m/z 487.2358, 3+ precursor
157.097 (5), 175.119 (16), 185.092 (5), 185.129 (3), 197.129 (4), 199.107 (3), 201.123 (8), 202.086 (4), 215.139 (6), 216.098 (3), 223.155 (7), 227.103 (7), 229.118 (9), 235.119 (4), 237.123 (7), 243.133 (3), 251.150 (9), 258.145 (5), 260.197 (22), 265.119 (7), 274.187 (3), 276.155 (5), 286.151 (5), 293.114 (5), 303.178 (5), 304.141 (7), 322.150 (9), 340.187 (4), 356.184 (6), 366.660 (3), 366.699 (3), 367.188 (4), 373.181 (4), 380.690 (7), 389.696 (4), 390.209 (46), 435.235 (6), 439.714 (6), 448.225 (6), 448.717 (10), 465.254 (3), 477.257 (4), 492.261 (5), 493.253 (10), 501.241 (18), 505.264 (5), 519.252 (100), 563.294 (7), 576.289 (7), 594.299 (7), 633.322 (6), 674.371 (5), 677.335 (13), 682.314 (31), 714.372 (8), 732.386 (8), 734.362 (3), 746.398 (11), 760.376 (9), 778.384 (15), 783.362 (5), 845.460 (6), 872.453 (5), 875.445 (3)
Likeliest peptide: SPHIGANTYESQR
Assignment confidence: almost certain, 99%
Mods: none
Elemental formula: C61H94N20O22
Precursor mass error: +0.3 ppm
Share of listed intensity explained: 63%
Bond coverage: 11 of 12
Species: Aquifex aeolicus
Measured neutral mass: 1458.686 Da
Specificity: one end was not made by the enzyme
Order not shown by the fragments: S1-P2
Ions assigned:
157.097 5 a2
175.119 16 y1
185.092 5 b2
185.129 3 unassigned
197.129 4 unassigned
199.107 3 unassigned
201.123 8 unassigned
202.086 4 unassigned
215.139 6 unassigned
216.098 3 internal NT
223.155 7 internal HI-CO
227.103 7 unassigned
229.118 9 unassigned
235.119 4 internal PH
237.123 7 internal TY-CO
243.133 3 unassigned
251.150 9 internal HI
258.145 5 unassigned
260.197 22 unassigned
265.119 7 internal TY
274.187 3 unassigned
276.155 5 unassigned
286.151 5 y2-NH3
293.114 5 internal YE
303.178 5 y2
304.141 7 b3-H2O
322.150 9 b3
340.187 4 unassigned
356.184 6 unassigned
366.660 3 unassigned
366.699 3 unassigned
367.188 4 unassigned
373.181 4 y3-NH3
380.690 7 b8-H2O^2
389.696 4 b8^2
390.209 46 y3
435.235 6 b4
439.714 6 unassigned
448.225 6 unassigned
448.717 10 unassigned
465.254 3 unassigned
477.257 4 unassigned
492.261 5 b5
493.253 10 unassigned
501.241 18 y4-H2O
505.264 5 unassigned
519.252 100 y4
563.294 7 b6
576.289 7 unassigned
594.299 7 unassigned
633.322 6 unassigned
674.371 5 unassigned
677.335 13 b7
682.314 31 y5
714.372 8 unassigned
732.386 8 unassigned
734.362 3 unassigned
746.398 11 unassigned
760.376 9 b8-H2O
778.384 15 b8
783.362 5 y6
845.460 6 unassigned
872.453 5 unassigned
875.445 3 unassigned

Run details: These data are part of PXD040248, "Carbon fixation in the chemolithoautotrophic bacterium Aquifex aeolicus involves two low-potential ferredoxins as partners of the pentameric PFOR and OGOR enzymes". The material is from Aquifex aeolicus. Recorded for this sample: strain: VF5; material: cells; medium: SME mineral medium with thiosulfate under H2/CO2; time: late exponential phase; extract: total protein extract (5% SDS), S-Trap digestion. Proteins were cut into peptides with trypsin. These are HCD spectra acquired on Q Exactive.